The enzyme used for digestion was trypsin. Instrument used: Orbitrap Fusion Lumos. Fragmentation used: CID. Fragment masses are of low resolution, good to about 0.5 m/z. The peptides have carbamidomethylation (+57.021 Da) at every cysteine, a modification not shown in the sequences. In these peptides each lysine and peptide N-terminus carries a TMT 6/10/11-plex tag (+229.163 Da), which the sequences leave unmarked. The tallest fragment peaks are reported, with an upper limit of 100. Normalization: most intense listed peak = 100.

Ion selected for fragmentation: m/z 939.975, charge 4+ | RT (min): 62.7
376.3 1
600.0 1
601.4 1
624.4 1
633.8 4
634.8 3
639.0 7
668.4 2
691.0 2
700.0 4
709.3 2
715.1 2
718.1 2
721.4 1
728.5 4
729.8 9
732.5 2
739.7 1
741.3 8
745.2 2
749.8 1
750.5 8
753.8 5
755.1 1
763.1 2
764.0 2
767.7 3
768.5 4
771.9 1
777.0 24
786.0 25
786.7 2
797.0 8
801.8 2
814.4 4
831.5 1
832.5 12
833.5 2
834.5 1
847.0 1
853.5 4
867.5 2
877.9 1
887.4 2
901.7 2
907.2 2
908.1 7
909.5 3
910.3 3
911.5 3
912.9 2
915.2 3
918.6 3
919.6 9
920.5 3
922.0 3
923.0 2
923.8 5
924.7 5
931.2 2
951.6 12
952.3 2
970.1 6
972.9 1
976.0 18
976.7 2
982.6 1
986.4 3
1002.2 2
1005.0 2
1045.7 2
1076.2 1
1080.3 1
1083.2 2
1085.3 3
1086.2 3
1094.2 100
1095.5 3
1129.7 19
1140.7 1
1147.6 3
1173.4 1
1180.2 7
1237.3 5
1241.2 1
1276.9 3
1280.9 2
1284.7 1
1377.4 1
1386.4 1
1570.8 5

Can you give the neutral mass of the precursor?
Multiplying (m/z − 1.00728) by 4 gives a neutral mass of 3755.871 Da.

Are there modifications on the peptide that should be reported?
Yes, report oxidation on M3.

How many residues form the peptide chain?
Residues: 32.

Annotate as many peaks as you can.
* 639.0 = y7^2+
* 700.0 = b13^2+
* 729.8 = y17^3+
* 750.5 = b14^2+
* 768.5 = y10^2+
* 777.0 = b15-H2O^2+
* 786.0 = b15^2+
* 797.0 = y11^2+
* 814.4 = b6-H2O
* 832.5 = b6
* 833.5 = b6 isotope
* 919.6 = y6
* 920.5 = y6 isotope
* 924.7 = y24^3+
* 951.6 = y14^2+
* 976.0 = y26^3+
* 986.4 = b8
* 1045.7 = y16^2+
* 1094.2 = y17^2+
* 1129.7 = y18^2+
* 1180.2 = y19^2+
* 1237.3 = y20^2+
* 1276.9 = y7
* 1570.8 = b15

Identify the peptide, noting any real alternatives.
SHM[+15.9949]SGSPGPGGSNTAPSTPVIGGSDKPGMEEK (confidence 99%)

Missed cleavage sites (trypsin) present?
Count: 0.

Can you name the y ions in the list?
y6, y7, y10, y11, y14, y16, y17, y18, y19, y20, y24 and y26.